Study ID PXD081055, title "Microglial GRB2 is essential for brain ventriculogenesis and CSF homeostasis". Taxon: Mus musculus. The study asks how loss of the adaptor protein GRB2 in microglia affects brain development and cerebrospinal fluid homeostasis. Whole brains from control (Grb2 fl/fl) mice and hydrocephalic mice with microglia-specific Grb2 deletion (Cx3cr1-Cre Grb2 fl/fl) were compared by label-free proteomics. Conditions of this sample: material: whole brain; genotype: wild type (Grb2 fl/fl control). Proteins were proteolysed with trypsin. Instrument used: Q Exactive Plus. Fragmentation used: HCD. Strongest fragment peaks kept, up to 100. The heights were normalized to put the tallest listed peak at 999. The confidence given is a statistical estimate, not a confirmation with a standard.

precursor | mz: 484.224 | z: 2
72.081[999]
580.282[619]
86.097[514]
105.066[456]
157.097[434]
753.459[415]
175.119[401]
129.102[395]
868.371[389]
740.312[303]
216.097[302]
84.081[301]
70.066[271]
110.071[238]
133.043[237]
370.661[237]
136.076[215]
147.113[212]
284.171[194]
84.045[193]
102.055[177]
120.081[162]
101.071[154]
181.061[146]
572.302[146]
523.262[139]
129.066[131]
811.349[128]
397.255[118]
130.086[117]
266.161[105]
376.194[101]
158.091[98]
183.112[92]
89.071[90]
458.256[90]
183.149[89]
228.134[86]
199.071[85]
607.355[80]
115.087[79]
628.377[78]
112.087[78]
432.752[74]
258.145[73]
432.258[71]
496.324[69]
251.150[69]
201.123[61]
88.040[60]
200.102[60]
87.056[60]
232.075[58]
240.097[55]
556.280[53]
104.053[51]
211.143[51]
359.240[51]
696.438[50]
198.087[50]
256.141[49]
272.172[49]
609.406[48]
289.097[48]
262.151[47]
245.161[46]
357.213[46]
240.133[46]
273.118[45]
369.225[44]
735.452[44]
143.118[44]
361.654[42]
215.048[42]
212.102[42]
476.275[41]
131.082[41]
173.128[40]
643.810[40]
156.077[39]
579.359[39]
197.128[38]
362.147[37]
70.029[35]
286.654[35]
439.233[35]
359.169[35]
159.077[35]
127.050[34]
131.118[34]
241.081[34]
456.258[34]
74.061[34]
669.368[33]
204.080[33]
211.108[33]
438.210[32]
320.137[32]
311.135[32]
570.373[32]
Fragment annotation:
imm V	72.081
imm N	87.056
imm R-NH3	112.087
imm F	120.081
a2	129.102
imm C(cam)	133.043
b2	157.097
y1-NH3	158.091
y1	175.119
b3	228.134
y2	262.151
internal GAC(+57.02)	289.097
y3-NH3	359.169
y6-H2O++	361.654
y6-NH3++	362.147
y6++	370.661
y3	376.194
y4	523.262
y5	580.282
y6	740.312
y7	811.349
y8	868.371
Best candidate: VGAC(+57.02)GFNSR - almost certain
Mods: carbamidomethylation on C4
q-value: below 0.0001
Protein match: Long-chain fatty acid transport protein 4 (Slc27a4, Q91VE0)
Position in protein: 400-408
Taxon: Mus musculus
Observed mass: 966.433 Da
Residues the ladder does not order: none
Another precursor seems to contribute: SQGSLVLHK (2+), giving y1 147.113, b2 216.097, b3 273.118, y2 284.171, y3 397.255, y4 496.324, b6 572.302, y5 609.406, y6 696.438, y7 753.459